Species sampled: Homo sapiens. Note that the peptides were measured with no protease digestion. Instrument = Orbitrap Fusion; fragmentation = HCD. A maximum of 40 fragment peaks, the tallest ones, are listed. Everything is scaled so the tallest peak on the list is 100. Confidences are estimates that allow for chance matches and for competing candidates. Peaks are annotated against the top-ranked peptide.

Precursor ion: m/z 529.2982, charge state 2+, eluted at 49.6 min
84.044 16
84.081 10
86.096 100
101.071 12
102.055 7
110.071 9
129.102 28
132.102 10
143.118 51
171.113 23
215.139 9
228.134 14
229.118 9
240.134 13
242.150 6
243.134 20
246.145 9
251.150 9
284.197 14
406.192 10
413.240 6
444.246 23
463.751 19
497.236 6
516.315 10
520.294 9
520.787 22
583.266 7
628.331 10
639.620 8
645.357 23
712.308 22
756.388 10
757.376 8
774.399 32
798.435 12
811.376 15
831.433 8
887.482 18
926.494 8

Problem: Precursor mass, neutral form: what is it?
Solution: In daltons, 1056.582, from (m/z − 1.00728) × 2.

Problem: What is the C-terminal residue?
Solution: Leucine or isoleucine, L/I.

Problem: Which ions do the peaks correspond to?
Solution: immonium L/I at 86.096 | a2+ at 143.118 | y6+ at 774.399 | y5+ at 645.357 | b2+ at 171.113 | y7++ at 444.246 | parent-NH3++ at 520.787 | y2-NH3+ at 243.134 | b8++ at 463.751 | y7+ at 887.482 | immonium E-H2O at 84.044 | b3+ at 284.197 | immonium Q at 101.071 | b7+ at 798.435 | y6-H2O+ at 756.388 | y1+ at 132.102 | y5-NH3+ at 628.331 | immonium K-NH3 at 84.081 | y4+ at 516.315 | parent-H2O++ at 520.294 | y6-NH3+ at 757.376 | b8+ at 926.494 | immonium E at 102.055 | b4+ at 413.240 | y2-H2O+ at 242.150

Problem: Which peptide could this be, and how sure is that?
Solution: {"GLLEEKQQL": 0.99}

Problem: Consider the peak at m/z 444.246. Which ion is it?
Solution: Assignment for m/z 444.246: y7++, i.e. the last 7 residues (LEEKQQL), charge 2+.

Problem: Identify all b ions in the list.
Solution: b2, b3, b4, b7 and b8.

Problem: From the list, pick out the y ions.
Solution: y1, y4, y5, y6 and y7.